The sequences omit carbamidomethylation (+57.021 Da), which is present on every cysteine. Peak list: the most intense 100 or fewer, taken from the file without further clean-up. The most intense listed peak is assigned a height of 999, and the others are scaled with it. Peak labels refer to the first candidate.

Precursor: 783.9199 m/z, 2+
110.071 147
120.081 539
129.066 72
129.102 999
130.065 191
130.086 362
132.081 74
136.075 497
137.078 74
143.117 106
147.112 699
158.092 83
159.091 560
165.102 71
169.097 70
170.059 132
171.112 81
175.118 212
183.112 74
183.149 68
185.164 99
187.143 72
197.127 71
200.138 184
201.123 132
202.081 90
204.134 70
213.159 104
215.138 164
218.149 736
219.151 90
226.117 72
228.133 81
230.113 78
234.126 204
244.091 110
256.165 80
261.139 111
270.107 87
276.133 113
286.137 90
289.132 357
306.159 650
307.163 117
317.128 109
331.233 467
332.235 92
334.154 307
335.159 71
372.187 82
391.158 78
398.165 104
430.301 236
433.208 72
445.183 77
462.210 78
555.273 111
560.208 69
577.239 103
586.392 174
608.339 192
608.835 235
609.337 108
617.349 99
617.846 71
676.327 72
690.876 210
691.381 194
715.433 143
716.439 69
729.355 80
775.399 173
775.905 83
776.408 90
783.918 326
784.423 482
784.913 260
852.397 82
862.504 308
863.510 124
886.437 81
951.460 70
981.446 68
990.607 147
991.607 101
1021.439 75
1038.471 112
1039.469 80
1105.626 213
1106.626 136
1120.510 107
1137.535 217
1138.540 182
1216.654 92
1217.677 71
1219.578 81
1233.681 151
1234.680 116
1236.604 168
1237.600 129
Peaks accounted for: F immonium = 120.081 | y1-H2O = 129.102 | y1-NH3 = 130.086 | y1 = 147.112 | W immonium = 159.091 | VL-CO internal = 185.164 | y2-H2O = 200.138 | y2-NH3 = 201.123 | VL internal = 213.159 | y2 = 218.149 | y2 M+1 = 219.151 | QD internal = 244.091 | GVV internal = 256.165 | FQ internal = 276.133 | EGV internal = 286.137 | a2 = 306.159 | a2 M+1 = 307.163 | y3 = 331.233 | y3 M+1 = 332.235 | b2 = 334.154 | b2 M+1 = 335.159 | QDK internal = 372.187 | FQD internal = 391.158 | y4 = 430.301 | FEGV internal = 433.208 | b3-NH3 = 445.183 | b3 = 462.210 | b4-NH3 = 560.208 | b4 = 577.239 | y6 = 586.392 | y11-H2O^2 = 608.339 | y11-NH3^2 = 608.835 | y11-NH3^2 M+1 = 609.337 | y11^2 = 617.349 | y11^2 M+1 = 617.846 | y12^2 = 690.876 | y12^2 M+1 = 691.381 | y7 = 715.433 | y7 M+1 = 716.439 | parent-NH3^2 = 775.399 | parent-NH3^2 M+1 = 775.905 | parent-NH3^2 M+2 = 776.408 | parent^2 = 783.918 | parent^2 M+1 = 784.423 | b6 = 852.397 | y8 = 862.504 | y8 M+1 = 863.510 | b7 = 981.446 | b8-NH3 = 1021.439 | b8 = 1038.471 | b8 M+1 = 1039.469 | y10 = 1105.626 | y10 M+1 = 1106.626 | b9-NH3 = 1120.510 | b9 = 1137.535 | b9 M+1 = 1138.540 | y11-NH3 = 1216.654 | b10-NH3 = 1219.578 | y11 = 1233.681 | y11 M+1 = 1234.680 | b10 = 1236.604 | b10 M+1 = 1237.600
Peptide call: WFQDKFEGVVLAK (confidence 99%)
PTMs: none | Formula: C76H111N17O19 | Monoisotopic mass: 1565.8242 Da | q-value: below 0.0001 | Protein: 50S ribosomal protein L5, chloroplastic (PTTT1_LOCUS32533, A0A8J9SAR4) | Position in protein: 162-174 | Measured neutral mass: 1565.825 Da | Order taken from the database: none

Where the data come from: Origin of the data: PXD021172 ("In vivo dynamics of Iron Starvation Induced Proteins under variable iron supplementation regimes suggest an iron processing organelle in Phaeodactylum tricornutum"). Derived from Phaeodactylum tricornutum. The sample: material: cells. The sample was digested using trypsin. Analysis was carried out on Q Exactive Plus.